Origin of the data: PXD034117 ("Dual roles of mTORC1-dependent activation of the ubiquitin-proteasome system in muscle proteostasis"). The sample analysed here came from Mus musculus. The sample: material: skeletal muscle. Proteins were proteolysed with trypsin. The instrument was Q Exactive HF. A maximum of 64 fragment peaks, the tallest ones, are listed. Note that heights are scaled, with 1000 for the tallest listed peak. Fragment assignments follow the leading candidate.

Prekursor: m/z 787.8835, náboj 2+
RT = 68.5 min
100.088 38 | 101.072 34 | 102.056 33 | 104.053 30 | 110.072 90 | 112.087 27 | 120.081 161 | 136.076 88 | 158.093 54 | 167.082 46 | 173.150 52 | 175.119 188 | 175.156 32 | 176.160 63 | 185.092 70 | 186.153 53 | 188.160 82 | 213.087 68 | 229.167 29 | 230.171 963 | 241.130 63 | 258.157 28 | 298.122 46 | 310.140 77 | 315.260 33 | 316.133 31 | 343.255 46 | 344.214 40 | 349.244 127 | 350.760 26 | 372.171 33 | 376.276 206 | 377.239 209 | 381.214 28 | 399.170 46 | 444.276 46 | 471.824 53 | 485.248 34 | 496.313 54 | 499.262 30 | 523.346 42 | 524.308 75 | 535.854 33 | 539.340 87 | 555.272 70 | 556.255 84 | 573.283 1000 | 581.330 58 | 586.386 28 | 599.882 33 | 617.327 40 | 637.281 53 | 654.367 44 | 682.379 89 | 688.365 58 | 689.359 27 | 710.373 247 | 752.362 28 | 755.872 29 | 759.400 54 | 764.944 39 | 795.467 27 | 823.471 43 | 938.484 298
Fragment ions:
175.119 y1 +R
637.281 y5
377.239 b1 +(+229.16)-F
524.308 b2 +F
581.330 b3 +G
710.373 b4 +E
938.484 b6 +ID
158.093 y1-NH3
573.283 y5-CH4SO
310.140 y5-H2O++
349.244 a1
496.313 a2
682.379 a4
102.056 imm E
104.053 imm M
112.087 imm R-NH3
120.081 imm F
230.171 whole tag
Proposed peptide: (+229.16)-FFGEIDPSM(+15.99)MR (prob. 50%); else (+229.16)-FFGEIDPSMM(+15.99)R (prob. 45%)
Source protein: Voltage-dependent calcium channel subunit alpha-2/delta-1 (Cacna2d1, O08532)
Location: 874-884
Protein's organism: Mus musculus
Observed mass: 1573.752 Da